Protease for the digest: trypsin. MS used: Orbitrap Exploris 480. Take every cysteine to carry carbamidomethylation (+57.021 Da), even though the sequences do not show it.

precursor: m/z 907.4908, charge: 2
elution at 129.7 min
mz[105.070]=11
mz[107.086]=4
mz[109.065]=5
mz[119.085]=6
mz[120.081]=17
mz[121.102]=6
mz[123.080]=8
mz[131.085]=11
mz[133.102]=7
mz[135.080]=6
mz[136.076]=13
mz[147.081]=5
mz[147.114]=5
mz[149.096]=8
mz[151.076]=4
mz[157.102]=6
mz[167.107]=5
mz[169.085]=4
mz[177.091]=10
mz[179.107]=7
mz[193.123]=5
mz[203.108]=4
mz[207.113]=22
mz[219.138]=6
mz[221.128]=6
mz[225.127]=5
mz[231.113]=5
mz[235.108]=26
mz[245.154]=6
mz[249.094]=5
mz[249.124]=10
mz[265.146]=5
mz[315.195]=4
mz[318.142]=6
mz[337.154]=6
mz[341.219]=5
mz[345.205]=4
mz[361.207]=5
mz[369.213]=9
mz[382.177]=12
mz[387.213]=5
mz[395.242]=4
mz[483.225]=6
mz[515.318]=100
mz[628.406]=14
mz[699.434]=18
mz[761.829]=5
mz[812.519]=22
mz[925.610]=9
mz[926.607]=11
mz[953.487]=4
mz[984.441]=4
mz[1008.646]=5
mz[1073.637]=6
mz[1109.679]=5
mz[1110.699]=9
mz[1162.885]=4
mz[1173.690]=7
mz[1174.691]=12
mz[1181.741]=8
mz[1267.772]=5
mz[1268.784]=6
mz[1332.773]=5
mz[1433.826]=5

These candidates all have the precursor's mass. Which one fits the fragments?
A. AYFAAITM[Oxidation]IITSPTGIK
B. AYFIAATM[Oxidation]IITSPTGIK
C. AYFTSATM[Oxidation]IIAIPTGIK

Choice C (AYFTSATM[Oxidation]IIAIPTGIK).

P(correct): 99%
Fragment ions:
| m/z | ion |
|---|---|
| 147.114 | y1 |
| 515.318 | y5 |
| 628.406 | y6 |
| 699.434 | y7 |
| 812.519 | y8 |
| 925.610 | y9 |
| 1173.690 | y11 |
| 235.108 | b2 |
| 382.177 | b3 |
| 483.225 | b4 |
| 1008.646 | y10-CH4SO |
| 1267.772 | y13-CH4SO |
| 984.441 | b9-H2O |
| 207.113 | a2 |
| 221.128 | FT-CO internal |
| 231.113 | FT-H2O internal |
| 249.124 | FT internal |
| 369.213 | IPTG internal |
| 120.081 | immonium F |
| 136.076 | immonium Y |
| 1268.784 | y13-CH4SO 13C |